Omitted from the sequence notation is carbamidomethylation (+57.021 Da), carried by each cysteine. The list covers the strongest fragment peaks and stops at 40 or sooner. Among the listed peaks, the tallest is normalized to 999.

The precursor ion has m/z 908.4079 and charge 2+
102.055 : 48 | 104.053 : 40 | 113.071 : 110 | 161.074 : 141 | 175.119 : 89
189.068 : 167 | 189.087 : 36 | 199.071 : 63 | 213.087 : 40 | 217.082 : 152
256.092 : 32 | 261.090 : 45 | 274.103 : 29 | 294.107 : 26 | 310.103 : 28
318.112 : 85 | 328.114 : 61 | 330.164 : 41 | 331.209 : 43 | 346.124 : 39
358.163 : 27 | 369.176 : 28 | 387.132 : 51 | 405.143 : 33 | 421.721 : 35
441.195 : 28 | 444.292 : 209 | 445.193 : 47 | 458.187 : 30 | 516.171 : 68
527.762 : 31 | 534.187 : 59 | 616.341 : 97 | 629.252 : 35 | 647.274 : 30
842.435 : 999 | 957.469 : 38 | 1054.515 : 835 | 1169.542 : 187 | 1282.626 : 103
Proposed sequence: GMESELDPDPEGDLGVR
Confidence: 0.99
Theoretical neutral mass: 1814.7993 Da
Ions assigned: 102.055 = Imm-E, 104.053 = Imm-M, 161.074 = a2, 175.119 = y1, 189.068 = b2, 189.087 = internal-ES-CO, 199.071 = internal-ES-H2O, 213.087 = internal-DP, 217.082 = internal-ES, 261.090 = internal-ME, 318.112 = b3, 328.114 = internal-DPD, 330.164 = internal-SEL, 331.209 = y3, 346.124 = internal-ESE, 358.163 = internal-ELD, 387.132 = b4-H2O, 405.143 = b4, 421.721 = y8++, 441.195 = internal-LDPD, 444.292 = y4, 445.193 = internal-SELD, 516.171 = b5-H2O, 527.762 = y10++, 534.187 = b5, 616.341 = y6, 647.274 = b6, 842.435 = y8, 957.469 = y9, 1054.515 = y10, 1169.542 = y11, 1282.626 = y12

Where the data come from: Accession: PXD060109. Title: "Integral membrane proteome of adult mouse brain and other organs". The sample was taken from Mus musculus. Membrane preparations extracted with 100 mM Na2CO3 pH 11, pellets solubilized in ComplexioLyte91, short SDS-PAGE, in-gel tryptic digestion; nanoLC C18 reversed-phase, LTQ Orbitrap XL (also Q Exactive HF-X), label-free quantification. Conditions of this sample: genotype: wild type; material: kidney; extract: integral membrane fraction (carbonate-extracted); time: adult. Proteins were subjected to digestion with trypsin.